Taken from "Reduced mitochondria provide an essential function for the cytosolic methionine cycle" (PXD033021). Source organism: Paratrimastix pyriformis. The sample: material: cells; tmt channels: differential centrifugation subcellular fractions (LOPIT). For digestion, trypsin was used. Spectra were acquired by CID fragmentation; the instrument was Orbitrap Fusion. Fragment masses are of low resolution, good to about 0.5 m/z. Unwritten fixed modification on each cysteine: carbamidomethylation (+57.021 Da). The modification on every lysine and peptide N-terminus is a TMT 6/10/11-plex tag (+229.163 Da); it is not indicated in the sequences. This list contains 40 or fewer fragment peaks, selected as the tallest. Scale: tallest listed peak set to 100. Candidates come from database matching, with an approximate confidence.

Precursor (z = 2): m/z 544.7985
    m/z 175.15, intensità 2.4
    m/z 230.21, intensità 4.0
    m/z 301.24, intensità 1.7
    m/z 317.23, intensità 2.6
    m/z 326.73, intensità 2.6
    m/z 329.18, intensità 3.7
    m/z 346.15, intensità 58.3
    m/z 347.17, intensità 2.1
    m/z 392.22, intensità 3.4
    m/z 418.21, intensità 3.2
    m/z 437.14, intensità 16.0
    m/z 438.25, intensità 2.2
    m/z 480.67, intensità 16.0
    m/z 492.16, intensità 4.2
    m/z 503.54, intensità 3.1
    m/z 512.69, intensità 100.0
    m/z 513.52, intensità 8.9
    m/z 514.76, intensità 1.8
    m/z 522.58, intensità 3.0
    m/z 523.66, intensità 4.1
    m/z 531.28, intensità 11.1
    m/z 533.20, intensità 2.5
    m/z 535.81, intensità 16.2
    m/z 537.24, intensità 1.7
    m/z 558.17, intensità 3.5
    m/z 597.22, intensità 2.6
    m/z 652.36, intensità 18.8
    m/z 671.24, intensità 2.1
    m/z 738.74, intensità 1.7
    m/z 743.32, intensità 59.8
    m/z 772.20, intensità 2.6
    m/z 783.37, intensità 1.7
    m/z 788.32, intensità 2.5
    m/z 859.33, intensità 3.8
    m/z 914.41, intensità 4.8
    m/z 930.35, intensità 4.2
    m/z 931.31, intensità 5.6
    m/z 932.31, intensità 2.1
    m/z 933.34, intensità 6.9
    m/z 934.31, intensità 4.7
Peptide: STLPDGGGR 99%
Modifications: only the fixed ones | Formula: C42[13C]4H78N13[15N]O16 | Calculated monoisotopic mass: 1087.5825 Da | Error: -0.0 ppm | Order not shown by the fragments: P4-D5
Peak annotations:
ion	m/z
y1	175.15
b1	317.23
y4-NH3	329.18
y4	346.15
b2	418.21
b3	531.28
p-H2O++	535.81
y6	558.17
y7	671.24
b5	743.32
b8	914.41